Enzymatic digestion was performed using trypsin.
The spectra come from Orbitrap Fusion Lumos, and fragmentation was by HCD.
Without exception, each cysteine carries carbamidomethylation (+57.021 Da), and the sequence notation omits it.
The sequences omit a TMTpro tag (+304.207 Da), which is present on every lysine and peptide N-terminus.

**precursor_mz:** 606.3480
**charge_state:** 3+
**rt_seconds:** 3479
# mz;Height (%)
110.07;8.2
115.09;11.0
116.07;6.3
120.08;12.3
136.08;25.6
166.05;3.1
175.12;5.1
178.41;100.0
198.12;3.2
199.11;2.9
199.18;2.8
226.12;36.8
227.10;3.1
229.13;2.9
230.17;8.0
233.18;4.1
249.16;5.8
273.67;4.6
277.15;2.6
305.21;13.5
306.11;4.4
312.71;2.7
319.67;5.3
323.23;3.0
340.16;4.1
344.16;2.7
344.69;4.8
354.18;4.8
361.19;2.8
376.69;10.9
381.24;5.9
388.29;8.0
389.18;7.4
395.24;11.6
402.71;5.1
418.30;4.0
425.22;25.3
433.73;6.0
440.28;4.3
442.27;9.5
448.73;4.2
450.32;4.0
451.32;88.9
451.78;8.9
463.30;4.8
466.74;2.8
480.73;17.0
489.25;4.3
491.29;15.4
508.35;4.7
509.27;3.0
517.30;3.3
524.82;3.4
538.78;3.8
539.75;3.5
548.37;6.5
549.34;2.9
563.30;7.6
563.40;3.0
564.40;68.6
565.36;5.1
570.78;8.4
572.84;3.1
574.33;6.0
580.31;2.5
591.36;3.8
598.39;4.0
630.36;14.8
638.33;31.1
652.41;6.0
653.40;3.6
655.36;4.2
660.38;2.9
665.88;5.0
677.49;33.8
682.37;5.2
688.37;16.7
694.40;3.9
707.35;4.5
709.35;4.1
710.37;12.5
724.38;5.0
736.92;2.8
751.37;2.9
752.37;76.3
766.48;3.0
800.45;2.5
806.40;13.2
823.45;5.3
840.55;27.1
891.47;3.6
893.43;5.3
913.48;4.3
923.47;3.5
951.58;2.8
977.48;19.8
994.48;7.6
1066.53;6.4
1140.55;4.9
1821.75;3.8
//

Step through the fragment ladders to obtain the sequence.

At charge 3+, a precursor m/z of 606.3480 gives a neutral mass of 1816.022 Da.

y ions in order from the C-terminus, measured from water plus a proton (19.018):
y1 451.32: +432.30 = K(+304.21)
y2 564.40: +113.08 = L/I
y3 677.49: +113.09 = L/I
y4 840.55: +163.06 = Y
From the end of the y ladder to the whole peptide (MH+): 976.48 = a gap, not read here

b series, N-terminal residue first, counted from a proton (1.007):
b1 491.29: +490.28 = W with the terminal +304.21
b2 638.33: +147.04 = M(+15.99)
b3 752.37: +114.04 = N
b5 977.48: +225.11 = tentatively P + Q, order unknown
b6 1140.55: +163.07 = Y
From the last b ion up to MH+ less water: 658.47 = a gap, not read here

Combined: WM(ox)N{225.11}YLLK. These steps give only the mass of each gap. L stands for leucine or isoleucine, which have the same mass.

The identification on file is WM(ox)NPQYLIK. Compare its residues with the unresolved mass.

The gap of 225.11 is PQ, calculated 225.111.
The whole peptide comes to 1816.020 Da, against 1816.022 measured.

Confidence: 99%
Fragment ions: {"y1": 451.32, "b3": 752.37, "y2": 564.40, "y3": 677.49, "b2": 638.33, "y4": 840.55, "imm. Y": 136.08, "b5": 977.48, "b3-64": 688.37, "b1": 491.29, "tag ion": 305.21, "internal PQY": 389.18, "b2-64": 574.33, "a3": 724.38, "b6": 1140.55, "a1": 463.30, "b5-64": 913.48, "y8-17^2+": 655.36, "internal NPQ": 340.16, "y6-17^2+": 524.82, "y5-17": 951.58}